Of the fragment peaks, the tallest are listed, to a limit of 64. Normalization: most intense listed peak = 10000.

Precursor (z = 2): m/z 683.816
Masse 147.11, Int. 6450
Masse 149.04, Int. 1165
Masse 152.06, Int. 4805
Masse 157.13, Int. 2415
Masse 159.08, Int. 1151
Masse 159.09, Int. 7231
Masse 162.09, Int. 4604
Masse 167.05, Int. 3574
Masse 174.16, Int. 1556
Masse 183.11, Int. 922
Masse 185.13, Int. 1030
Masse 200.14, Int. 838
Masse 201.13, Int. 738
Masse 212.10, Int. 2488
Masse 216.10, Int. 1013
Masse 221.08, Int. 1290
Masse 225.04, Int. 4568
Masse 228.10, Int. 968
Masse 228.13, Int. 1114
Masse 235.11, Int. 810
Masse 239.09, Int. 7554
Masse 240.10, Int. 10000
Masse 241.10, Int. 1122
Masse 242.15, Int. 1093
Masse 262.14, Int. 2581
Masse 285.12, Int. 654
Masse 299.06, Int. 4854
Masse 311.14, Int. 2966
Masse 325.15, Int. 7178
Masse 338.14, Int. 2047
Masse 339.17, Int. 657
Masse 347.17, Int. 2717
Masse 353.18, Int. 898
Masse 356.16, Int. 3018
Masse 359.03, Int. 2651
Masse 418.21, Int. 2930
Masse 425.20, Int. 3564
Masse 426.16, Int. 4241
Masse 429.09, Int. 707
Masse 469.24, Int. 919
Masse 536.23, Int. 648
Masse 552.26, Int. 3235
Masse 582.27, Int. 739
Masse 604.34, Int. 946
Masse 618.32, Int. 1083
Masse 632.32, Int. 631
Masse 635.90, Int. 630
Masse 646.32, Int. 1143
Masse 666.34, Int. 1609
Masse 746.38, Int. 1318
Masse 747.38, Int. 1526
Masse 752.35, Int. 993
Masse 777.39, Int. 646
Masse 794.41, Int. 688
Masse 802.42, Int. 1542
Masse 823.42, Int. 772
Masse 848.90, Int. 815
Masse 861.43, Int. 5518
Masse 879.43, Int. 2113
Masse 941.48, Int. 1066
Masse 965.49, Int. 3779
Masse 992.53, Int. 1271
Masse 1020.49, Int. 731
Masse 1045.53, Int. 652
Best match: (-17.03)-QQADFQLQYDK (0.99)
Monoisotopic mass: 1365.6201 Da | Matched intensity: 25% | Backbone bonds with an ion: 8 of 10 | Source protein: Structural maintenance of chromosomes protein 3 (smc-3, B2FDA8) | Residues: 918-928
Fragment annotation:
147.11  y1
262.14  y2
425.20  y3
666.34  y5
794.41  y6
941.48  y7
240.10  b2
311.14  b3
426.16  b4
536.23  y4-NH3
777.39  y6-NH3
212.10  a2

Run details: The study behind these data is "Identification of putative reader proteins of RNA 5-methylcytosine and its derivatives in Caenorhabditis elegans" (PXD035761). The sample analysed here came from Caenorhabditis elegans. The sample: material: whole worm lysate, RNA bait pulldown; time: gravid adult; medium: NGM plates with E. coli HB101. Protein cleavage by trypsin. Instrument | Q Exactive. Peaks come from MaxQuant's processed lists, in which most multiply charged fragments are given as 1+.